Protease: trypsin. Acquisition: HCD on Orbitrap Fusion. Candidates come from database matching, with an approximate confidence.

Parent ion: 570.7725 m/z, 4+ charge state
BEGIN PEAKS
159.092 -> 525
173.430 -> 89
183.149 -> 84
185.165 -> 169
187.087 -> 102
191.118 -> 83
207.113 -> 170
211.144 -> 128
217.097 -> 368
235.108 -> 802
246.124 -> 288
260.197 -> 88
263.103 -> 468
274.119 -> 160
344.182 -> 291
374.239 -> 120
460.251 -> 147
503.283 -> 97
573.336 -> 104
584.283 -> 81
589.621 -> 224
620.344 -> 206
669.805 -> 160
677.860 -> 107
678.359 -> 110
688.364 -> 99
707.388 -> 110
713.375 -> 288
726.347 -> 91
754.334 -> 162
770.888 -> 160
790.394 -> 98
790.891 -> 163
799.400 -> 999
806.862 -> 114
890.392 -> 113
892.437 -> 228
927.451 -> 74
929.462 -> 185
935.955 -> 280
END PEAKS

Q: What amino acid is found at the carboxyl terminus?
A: Residue: lysine (K).

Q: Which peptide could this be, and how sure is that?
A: FDFSWGDADTHRQTLENLK, probability 99%

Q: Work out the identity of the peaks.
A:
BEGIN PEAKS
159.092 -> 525 [imm W]
173.430 -> 89 [none]
183.149 -> 84 [none]
185.165 -> 169 [none]
187.087 -> 102 [none]
191.118 -> 83 [none]
207.113 -> 170 [none]
211.144 -> 128 [none]
217.097 -> 368 [none]
235.108 -> 802 [a2]
246.124 -> 288 [int SW-28]
260.197 -> 88 [y2]
263.103 -> 468 [b2]
274.119 -> 160 [int SW]
344.182 -> 291 [int TLE]
374.239 -> 120 [y3]
460.251 -> 147 [none]
503.283 -> 97 [y4]
573.336 -> 104 [none]
584.283 -> 81 [none]
589.621 -> 224 [none]
620.344 -> 206 [y10(2+)]
669.805 -> 160 [none]
677.860 -> 107 [y11(2+)]
678.359 -> 110 [y11(2+) isotope]
688.364 -> 99 [none]
707.388 -> 110 [none]
713.375 -> 288 [y12(2+)]
726.347 -> 91 [none]
754.334 -> 162 [none]
770.888 -> 160 [y13(2+)]
790.394 -> 98 [y14-18(2+)]
790.891 -> 163 [y14-17(2+)]
799.400 -> 999 [y14(2+)]
806.862 -> 114 [none]
890.392 -> 113 [none]
892.437 -> 228 [y15(2+)]
927.451 -> 74 [y16-17(2+)]
929.462 -> 185 [none]
935.955 -> 280 [y16(2+)]
END PEAKS

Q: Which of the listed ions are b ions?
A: b2.

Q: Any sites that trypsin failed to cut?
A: Total missed: 1 (after R12).